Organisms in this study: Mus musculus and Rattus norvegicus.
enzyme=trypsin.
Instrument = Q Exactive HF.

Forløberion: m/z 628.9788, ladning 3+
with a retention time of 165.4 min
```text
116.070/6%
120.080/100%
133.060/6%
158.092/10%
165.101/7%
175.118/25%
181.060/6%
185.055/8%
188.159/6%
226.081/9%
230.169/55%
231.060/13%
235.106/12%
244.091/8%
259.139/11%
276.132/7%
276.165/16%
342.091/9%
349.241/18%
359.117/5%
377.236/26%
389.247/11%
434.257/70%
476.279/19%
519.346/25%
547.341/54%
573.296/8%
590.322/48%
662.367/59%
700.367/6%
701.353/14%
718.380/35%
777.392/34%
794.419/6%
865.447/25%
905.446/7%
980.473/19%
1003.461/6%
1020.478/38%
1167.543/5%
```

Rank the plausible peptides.
(tmt)-FGIDDQDFQNSLTR
Probability correct: 99%

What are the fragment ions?
175.118 -> y1, 276.165 -> y2, 389.247 -> y3, 476.279 -> y4, 590.322 -> y5, 718.380 -> y6, 865.447 -> y7, 980.473 -> y8, 377.236 -> b1, 434.257 -> b2, 547.341 -> b3, 662.367 -> b4, 777.392 -> b5, 905.446 -> b6, 1020.478 -> b7, 1167.543 -> b8, 158.092 -> y1-NH3, 259.139 -> y2-NH3, 573.296 -> y5-NH3, 700.367 -> y6-H2O, 701.353 -> y6-NH3, 349.241 -> a1, 519.346 -> a3, 231.060 -> int. DD, 244.091 -> int. DQ, 276.132 -> int. FQ, 359.117 -> int. DDQ, 120.080 -> immonium F, 230.169 -> whole tag

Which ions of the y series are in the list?
y1, y2, y3, y4, y5, y6, y7 and y8.